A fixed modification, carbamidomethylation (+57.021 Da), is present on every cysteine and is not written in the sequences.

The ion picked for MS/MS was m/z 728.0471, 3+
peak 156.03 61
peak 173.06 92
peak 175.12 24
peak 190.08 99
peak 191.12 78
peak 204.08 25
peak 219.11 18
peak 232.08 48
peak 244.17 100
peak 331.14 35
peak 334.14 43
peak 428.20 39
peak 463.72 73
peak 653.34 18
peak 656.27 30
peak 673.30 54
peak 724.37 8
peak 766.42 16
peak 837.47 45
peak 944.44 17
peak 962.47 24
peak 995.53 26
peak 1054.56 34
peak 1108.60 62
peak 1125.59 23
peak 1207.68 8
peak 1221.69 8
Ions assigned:
173.06: y2-NH3
190.08: y2
204.08: a2
232.08: b2
331.14: b3
656.27: b6-NH3
673.30: b6
944.44: b9
1054.56: y10
1125.59: y11
Rank 1: CAVDNLLSALAGERPVNLVNG [probable, 90%]
Modifications: only the fixed ones
Chemical formula: C92H156N28O31S
Explained intensity: 41%
Backbone bonds with an ion: 7 of 20
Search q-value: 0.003
Source protein: Phosphonate dehydrogenase (ptxD, Q88HI1)
Residues: 300-320
Precursor neutral mass: 2181.119 Da
Residues whose order the peaks leave open: C1-A2, D4-L6, L7-A9, G12-V19, N20-G21

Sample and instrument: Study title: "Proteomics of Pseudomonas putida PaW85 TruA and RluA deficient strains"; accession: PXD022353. This sample is of Pseudomonas putida KT2440 origin. The sample: strain: PaW85 (KT2440 isogenic); material: whole cells; genotype: truA deletion; medium: M9 glucose + casamino acids; time: mid-log phase. Peptides were generated by digestion with trypsin. Acquisition instrument: LTQ Orbitrap XL.